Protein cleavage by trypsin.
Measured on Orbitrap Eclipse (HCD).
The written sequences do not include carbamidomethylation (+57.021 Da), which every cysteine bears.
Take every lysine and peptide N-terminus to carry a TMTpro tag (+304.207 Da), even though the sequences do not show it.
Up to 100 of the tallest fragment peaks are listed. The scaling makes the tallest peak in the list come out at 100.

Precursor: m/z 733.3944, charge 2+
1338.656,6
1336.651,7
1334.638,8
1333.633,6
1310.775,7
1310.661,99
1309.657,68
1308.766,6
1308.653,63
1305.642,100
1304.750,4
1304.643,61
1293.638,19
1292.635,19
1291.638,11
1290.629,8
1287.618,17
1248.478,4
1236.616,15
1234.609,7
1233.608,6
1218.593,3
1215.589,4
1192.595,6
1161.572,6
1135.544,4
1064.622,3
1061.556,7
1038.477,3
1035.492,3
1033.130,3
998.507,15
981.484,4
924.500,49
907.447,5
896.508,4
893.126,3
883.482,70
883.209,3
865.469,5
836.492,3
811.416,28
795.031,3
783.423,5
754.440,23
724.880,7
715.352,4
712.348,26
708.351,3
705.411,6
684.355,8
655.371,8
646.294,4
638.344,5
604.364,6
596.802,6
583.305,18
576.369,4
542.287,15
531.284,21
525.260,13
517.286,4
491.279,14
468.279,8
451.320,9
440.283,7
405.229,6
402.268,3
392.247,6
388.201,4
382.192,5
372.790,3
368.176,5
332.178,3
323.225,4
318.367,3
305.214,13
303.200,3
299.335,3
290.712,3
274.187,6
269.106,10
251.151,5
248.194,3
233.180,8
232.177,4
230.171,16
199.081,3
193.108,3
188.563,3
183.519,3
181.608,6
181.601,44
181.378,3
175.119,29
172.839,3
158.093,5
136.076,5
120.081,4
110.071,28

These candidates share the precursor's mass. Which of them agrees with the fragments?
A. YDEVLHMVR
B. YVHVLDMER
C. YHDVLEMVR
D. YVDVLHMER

The answer is A.

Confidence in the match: 99%
Peak labels:
110.07 → imm H
136.08 → imm Y
158.09 → y1-NH3
175.12 → y1
274.19 → y2
305.21 → intact tag
368.18 → HMV internal
382.19 → LHM internal
388.20 → y3-NH3
405.23 → y3
440.28 → a1
468.28 → b1
525.26 → y4-NH3
531.28 → b6^2
542.29 → y4
583.31 → b2
596.80 → b7^2
638.34 → y5-NH3
655.37 → y5
684.36 → a3
712.35 → b3
724.88 → precursor-NH3^2
754.44 → y6
783.42 → a4
811.42 → b4
865.47 → y7-H2O
883.48 → y7
896.51 → a5
924.50 → b5
981.48 → y8-NH3
998.51 → y8
1061.56 → b6
1192.60 → b7